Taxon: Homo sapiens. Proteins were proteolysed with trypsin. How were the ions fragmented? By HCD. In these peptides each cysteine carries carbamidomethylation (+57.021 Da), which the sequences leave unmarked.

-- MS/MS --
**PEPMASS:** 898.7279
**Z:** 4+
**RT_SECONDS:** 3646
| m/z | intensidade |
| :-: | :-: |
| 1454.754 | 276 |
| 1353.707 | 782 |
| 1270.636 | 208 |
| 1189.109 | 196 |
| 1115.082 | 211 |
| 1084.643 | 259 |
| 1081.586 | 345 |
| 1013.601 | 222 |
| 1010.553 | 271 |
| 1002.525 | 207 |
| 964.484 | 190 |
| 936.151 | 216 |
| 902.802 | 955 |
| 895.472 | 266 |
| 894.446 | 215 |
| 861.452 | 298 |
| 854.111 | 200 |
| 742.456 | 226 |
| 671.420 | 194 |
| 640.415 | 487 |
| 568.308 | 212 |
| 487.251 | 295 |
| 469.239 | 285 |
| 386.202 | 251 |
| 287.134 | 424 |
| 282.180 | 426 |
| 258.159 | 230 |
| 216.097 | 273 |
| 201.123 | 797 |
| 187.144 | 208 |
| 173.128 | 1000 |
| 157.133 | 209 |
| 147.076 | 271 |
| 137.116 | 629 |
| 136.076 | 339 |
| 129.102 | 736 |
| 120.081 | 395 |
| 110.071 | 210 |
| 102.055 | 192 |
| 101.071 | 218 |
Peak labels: y6 (671.420), y7 +A (742.456), y10 +GTI (1013.601), y11 +A (1084.643), y25++ (1353.707), y25+++ (902.802), y28+++ +VTV (1002.525), b2 +TV (201.123), b5 +TNA (487.251), b5-H2O (469.239), b6-H2O (568.308), a2 (173.128), internal-TN (216.097), internal-TNA (287.134), internal-VTNA (386.202), imm(Q) (101.071), imm(F) (120.081), imm(Y) (136.076)
Best hit: TVTNAVVTVPAYFNDSQRQATKDAGTIAGLNVLR picked at isotope +1 [possible]
Measured neutral mass: 3590.882 Da (M+1 peak)